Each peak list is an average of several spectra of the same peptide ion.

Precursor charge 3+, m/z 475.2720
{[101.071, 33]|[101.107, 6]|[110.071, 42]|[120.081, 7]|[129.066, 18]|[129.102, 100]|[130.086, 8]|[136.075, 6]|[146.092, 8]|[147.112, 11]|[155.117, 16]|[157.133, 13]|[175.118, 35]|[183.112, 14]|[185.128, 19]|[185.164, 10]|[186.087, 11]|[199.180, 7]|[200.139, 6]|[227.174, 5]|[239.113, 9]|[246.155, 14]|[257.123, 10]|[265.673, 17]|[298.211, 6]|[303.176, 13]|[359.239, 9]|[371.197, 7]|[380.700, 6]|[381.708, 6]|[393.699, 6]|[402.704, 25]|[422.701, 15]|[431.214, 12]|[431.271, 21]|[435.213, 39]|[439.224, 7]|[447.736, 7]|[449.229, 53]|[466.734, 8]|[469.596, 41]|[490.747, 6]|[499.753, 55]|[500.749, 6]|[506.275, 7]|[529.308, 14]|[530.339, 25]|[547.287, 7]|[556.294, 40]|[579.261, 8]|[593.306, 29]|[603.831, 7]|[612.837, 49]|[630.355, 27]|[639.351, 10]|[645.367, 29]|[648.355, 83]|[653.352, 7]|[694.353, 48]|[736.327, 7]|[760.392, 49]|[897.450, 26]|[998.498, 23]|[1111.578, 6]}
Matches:
1. KALLTHDDVKQR (99%)
Chemical formula: C61H106N20O19
Monoisotopic mass: 1422.7943 Da
Intensity explained: 62%
Residues whose order the peaks leave open: none
Fragment matches: 648.355: y11++ | 499.753: y8++ | 449.229: y7++ | 612.837: y10++ | 760.392: y6 | 110.071: immonium H | 469.596: precursor-NH3+++ | 556.294: y9++ | 175.118: y1 | 101.071: immonium Q | 645.367: y5 | 897.450: y7 | 530.339: y4 | 998.498: y8 | 431.271: y3 | 185.128: internal AL | 265.673: y4++ | 183.112: b2-NH3 | 303.176: y2 | 157.133: internal AL-CO | 639.351: y11-H2O++ | 239.113: internal TH | 371.197: y9+++ | 447.736: b8++ | 439.224: b8-NH3++ | 603.831: y10-H2O++ | 199.180: internal LL-CO | 547.287: y9-H2O++ | 1111.578: y9 | 298.211: internal ALL | 380.700: y6++ | 101.107: a1 | 381.708: b7-NH3++ | 200.139: b2 | 490.747: y8-H2O++ | 227.174: internal LL

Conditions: Material from Escherichia coli was analysed. The fragmentation method was HCD.